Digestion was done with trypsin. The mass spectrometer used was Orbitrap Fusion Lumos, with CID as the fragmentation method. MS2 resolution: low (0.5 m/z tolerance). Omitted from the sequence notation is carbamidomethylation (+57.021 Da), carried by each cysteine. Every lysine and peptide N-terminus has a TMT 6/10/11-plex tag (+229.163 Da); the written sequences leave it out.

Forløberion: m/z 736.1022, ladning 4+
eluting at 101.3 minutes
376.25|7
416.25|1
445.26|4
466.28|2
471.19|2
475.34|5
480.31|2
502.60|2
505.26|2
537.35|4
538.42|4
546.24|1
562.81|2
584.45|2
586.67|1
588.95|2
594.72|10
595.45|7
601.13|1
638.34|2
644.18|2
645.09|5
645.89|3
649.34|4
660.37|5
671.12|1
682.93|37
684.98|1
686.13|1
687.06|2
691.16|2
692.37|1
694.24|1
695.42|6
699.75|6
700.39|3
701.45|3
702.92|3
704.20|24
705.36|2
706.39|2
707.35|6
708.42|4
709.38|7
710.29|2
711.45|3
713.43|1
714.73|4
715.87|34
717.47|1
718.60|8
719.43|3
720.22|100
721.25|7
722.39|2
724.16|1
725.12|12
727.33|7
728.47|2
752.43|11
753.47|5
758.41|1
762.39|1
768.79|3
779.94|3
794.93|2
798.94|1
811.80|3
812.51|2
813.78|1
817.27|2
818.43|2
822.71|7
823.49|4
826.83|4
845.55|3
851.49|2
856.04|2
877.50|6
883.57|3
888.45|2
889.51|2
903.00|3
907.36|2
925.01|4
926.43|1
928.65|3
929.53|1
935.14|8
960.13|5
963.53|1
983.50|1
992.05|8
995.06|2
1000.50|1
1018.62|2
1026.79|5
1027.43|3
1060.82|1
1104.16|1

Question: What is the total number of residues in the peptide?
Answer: 21 residues.

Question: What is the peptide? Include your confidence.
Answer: AM[Oxidation]TWSHNDMWM[Oxidation]LTADHGGYVK (98%)

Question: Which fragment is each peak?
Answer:
725.12: b16-17^3 or b16-18^3
752.43: y5
594.72: b8^2
992.05: y15^2
376.25: y1
695.42: y4
877.50: y13^2
475.34: y2
826.83: b11^2
638.34: y3

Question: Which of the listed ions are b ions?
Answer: b8 and b11.

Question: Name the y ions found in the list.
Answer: y1, y2, y3, y4, y5, y13 and y15.

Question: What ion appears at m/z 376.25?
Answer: The identity of the m/z 376.25 peak is y1: the last residue (K), charge 1+.

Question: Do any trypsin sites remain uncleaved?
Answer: There are none.